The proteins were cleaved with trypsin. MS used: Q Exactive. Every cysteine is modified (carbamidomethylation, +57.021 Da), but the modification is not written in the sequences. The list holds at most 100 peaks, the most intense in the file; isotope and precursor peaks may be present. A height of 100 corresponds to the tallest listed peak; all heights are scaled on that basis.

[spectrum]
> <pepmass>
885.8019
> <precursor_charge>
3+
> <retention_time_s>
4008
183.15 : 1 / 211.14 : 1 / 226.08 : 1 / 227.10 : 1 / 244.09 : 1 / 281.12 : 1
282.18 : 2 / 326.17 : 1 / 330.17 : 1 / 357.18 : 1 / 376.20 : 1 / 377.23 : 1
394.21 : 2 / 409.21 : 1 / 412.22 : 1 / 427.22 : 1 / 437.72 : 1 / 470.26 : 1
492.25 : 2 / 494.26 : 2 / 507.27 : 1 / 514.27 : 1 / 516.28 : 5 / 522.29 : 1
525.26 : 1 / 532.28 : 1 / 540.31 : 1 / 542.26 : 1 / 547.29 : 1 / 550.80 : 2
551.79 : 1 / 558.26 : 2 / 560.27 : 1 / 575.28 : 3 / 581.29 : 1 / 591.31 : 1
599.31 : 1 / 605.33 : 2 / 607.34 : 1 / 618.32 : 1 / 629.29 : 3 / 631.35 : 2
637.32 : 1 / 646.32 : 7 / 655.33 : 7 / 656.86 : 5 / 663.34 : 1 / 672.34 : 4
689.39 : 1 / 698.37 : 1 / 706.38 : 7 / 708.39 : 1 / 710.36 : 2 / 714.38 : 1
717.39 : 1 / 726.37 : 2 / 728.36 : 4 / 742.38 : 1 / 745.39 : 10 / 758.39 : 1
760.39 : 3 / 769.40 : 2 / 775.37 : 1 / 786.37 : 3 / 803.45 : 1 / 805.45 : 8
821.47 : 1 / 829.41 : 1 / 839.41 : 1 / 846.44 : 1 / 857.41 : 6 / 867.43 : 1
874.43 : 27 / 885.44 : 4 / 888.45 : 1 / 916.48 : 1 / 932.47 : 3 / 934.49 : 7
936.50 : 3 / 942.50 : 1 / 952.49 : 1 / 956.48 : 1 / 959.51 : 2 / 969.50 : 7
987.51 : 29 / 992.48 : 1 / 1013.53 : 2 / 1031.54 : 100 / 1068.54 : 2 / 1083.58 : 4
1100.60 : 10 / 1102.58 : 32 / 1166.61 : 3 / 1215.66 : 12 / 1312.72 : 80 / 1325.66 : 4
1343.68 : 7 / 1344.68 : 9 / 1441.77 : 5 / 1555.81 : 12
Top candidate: NPSLYAVELINEPLAPEVTLDMVK
Confidence in the match: secure, 99%
Modified residues: none
Mass error: -1.4 ppm
Order not shown by the fragments: N1-L4, M22-K24
Labelled peaks: int PL-CO (183.15) | int PL (211.14) | int NE-H2O (226.08) | int EP (227.10) | int NE (244.09) | b3-H2O+ (281.12) | int PLA (282.18) | int PEV (326.17) | int EVT (330.17) | int INE (357.18) | y3+ (377.23) | b4-H2O+ (394.21) | b4+ (412.22) | int PEVT (427.22) | int ELIN (470.26) | y4+ (492.25) | y9-H2O++ (507.27) | y9++ (516.28) | int PSLYA (532.28) | a5+ (547.29) | y10++ (551.79) | b5-NH3+ (558.26) | b5+ (575.28) | y5+ (605.33) | int PLAPEV (607.34) | a6+ (618.32) | b6-NH3+ (629.29) | int PSLYAV (631.35) | b6+ (646.32) | int PEVTLD (655.33) | y12++ (656.86) | y6+ (706.38) | a7+ (717.39) | b7-NH3+ (728.36) | b7+ (745.39) | y14-H2O++ (769.40) | y7+ (805.45) | a8+ (846.44) | b8-NH3+ (857.41) | b8+ (874.43) | y8-H2O+ (916.48) | y8+ (934.49) | a9+ (959.51) | b9-H2O+ (969.50) | b9+ (987.51) | y9-H2O+ (1013.53) | y9+ (1031.54) | b10-NH3+ (1083.58) | b10+ (1100.60) | y10+ (1102.58) | y11+ (1215.66) | y12+ (1312.72) | b12-H2O+ (1325.66) | b12+ (1343.68) | b12+ isotope (1344.68) | y13+ (1441.77) | y14+ (1555.81)